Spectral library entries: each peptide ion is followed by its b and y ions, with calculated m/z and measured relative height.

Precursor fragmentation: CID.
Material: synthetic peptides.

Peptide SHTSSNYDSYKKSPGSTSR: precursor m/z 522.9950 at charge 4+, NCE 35
175.119 / 1 = y1
207.093 / 3 = b4++
225.098 / 25 = b2
225.619 / 4 = y4++
262.151 / 1 = y2
302.656 / 16 = y6++
326.146 / 4 = b3
346.172 / 5 = y7++
363.199 / 4 = y3
370.868 / 2 = y10+++
389.162 / 1 = b7++
399.879 / 33 = y11+++
410.220 / 6 = y8++
424.183 / 2 = b11+++
438.221 / 8 = y12+++
446.675 / 1 = b8++
450.231 / 8 = y4
466.881 / 3 = b12+++
474.267 / 6 = y9++
490.191 / 6 = b9++
492.576 / 6 = y13+++
495.892 / 2 = b13+++
500.210 / 3 = b5
507.252 / 18 = y5
547.250 / 2 = b15+++
555.799 / 7 = y10++
559.601 / 4 = y15+++
571.723 / 2 = b10++
588.611 / 58 = y16+++
599.315 / 15 = y11++
604.305 / 10 = y6
614.253 / 4 = b6
622.294 / 100 = y17+++
635.770 / 1 = b11++
656.828 / 21 = y12++
667.980 / 1 = y18+++
691.337 / 9 = y7
699.818 / 2 = b12++
738.360 / 6 = y13++
743.334 / 4 = b13++
777.316 / 1 = b7
795.381 / 2 = y14++
819.432 / 2 = y8
820.371 / 1 = b15++
838.897 / 7 = y15++
882.413 / 3 = y16++
892.343 / 3 = b8

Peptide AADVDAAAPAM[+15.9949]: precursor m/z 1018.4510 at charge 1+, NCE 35
334.143 / 19 = y3
405.180 / 17 = y4
472.204 / 2 = b5
476.217 / 2 = y5
543.241 / 6 = b6
547.254 / 3 = y6
614.278 / 13 = b7
662.281 / 3 = y7
685.315 / 100 = b8
782.368 / 5 = b9
853.405 / 16 = b10
876.377 / 1 = y9

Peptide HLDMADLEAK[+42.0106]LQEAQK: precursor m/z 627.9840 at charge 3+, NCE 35
275.171 / 8 = y2
284.631 / 1 = b5++
302.158 / 1 = y5++
346.208 / 15 = y3
358.701 / 4 = y6++
366.177 / 1 = b3
398.687 / 4 = b7++
443.753 / 5 = y7++
463.208 / 20 = b8++
475.251 / 39 = y4
479.272 / 13 = y8++
497.218 / 4 = b4
498.726 / 8 = b9++
543.793 / 3 = y9++
568.255 / 4 = b5
583.779 / 48 = b10++
600.335 / 3 = y10++
603.310 / 45 = y5
640.321 / 38 = b11++
683.282 / 11 = b6
704.350 / 22 = b12++
716.394 / 30 = y6
768.872 / 44 = b13++
796.366 / 12 = b7
804.390 / 52 = b14++
868.420 / 100 = b15++
886.499 / 8 = y7
925.408 / 19 = b8
957.536 / 8 = y8
996.445 / 10 = b9
1166.551 / 17 = b10
1279.635 / 5 = b11
1407.694 / 2 = b12

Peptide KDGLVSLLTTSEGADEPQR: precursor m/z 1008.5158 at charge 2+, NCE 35
400.230 / 30 = y3
414.235 / 2 = b4
494.720 / 1 = y9++
513.303 / 14 = b5
514.803 / 3 = b10++
529.273 / 58 = y4
600.335 / 6 = b6
644.300 / 10 = y5
652.310 / 1 = y12++
686.870 / 1 = b14++
713.419 / 21 = b7
715.337 / 7 = y6
772.358 / 44 = y7
808.904 / 6 = b16++
826.503 / 34 = b8
901.401 / 23 = y8
927.551 / 16 = b9
944.468 / 3 = y18++
988.433 / 43 = y9
1028.599 / 10 = b10
1089.481 / 48 = y10
1115.631 / 8 = b11
1190.528 / 100 = y11
1244.673 / 17 = b12
1301.695 / 4 = b13
1303.612 / 73 = y12
1372.732 / 7 = b14
1416.697 / 24 = y13
1487.759 / 52 = b15
1503.729 / 59 = y14
1602.797 / 19 = y15
1616.801 / 17 = b16
1772.902 / 10 = y17
1841.913 / 3 = b18
1887.929 / 3 = y18

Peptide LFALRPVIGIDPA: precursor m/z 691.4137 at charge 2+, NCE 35
261.160 / 5 = b2
302.135 / 32 = y3
332.197 / 5 = b3
399.255 / 4 = b7++
415.219 / 2 = y4
445.281 / 4 = b4
472.240 / 12 = y5
484.308 / 3 = b9++
525.819 / 2 = y10++
540.850 / 9 = b10++
561.338 / 4 = y11++
585.324 / 30 = y6
598.364 / 30 = b11++
601.382 / 31 = b5
634.872 / 11 = y12++
646.890 / 25 = b12++
781.445 / 25 = y8
797.503 / 37 = b7
910.587 / 48 = b8
937.547 / 10 = y9
967.609 / 6 = b9
1050.631 / 5 = y10
1080.693 / 82 = b10
1121.668 / 8 = y11
1195.720 / 100 = b11

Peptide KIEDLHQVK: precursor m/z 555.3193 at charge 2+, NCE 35
242.186 / 9 = b2
243.632 / 5 = b4++
246.181 / 11 = y2
312.695 / 3 = y5++
368.703 / 2 = b6++
370.208 / 3 = y6++
371.229 / 11 = b3
374.240 / 15 = y3
432.732 / 55 = b7++
434.730 / 6 = y7++
482.267 / 47 = b8++
486.256 / 49 = b4
491.272 / 76 = y8++
511.299 / 39 = y4
599.340 / 16 = b5
624.383 / 66 = y5
736.399 / 36 = b6
739.410 / 39 = y6
864.457 / 23 = b7
868.452 / 100 = y7
963.526 / 36 = b8
981.536 / 67 = y8